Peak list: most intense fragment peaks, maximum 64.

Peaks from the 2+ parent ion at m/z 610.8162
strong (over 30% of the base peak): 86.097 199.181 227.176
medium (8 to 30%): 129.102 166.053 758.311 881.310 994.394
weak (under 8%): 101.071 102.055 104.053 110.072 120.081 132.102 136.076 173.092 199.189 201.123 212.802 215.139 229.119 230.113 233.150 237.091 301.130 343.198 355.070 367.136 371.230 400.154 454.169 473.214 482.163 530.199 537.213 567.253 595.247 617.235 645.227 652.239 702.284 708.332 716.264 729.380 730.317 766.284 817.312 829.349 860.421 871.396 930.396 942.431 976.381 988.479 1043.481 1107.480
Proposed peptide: KEITQEMQTL (prob. 99%)
Formula: C51H89N13O19S | Bonds covered: 5 of 9 | Protein's organism: Homo sapiens | Precursor neutral mass: 1219.618 Da | Order taken from the database: K1-I3, T4-E6
Peak labels: 86.097 = Imm-L/I | 233.150 = y2 | 104.053 = Imm-M | 132.102 = y1 | 101.071 = Imm-Q | 729.380 = b6 | 215.139 = y2-H2O | 371.230 = b3 | 860.421 = b7 | 988.479 = b8 | 102.055 = Imm-E | 343.198 = y3-H2O
Further peaks fit a co-eluting peptide: ILLDNDHYAM[Oxidation] (2+), giving 166.053 = y1 | 227.176 = b2 | 237.091 = y2 | 400.154 = y3 | 537.213 = y4 | 652.239 = y5 | 766.284 = y6 | 881.310 = y7 | 994.394 = y8 | 1107.480 = y9

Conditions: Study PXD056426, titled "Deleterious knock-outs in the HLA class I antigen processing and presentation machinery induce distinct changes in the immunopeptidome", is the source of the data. The origin of the sample is Homo sapiens. Sample details: strain: HAP1; material: cultured cells; extract: HLA class I immunopeptides (W6/32 immunoprecipitation). These peptides were analyzed without prior protease digestion. Instrument: Q Exactive HF (fragmentation by HCD).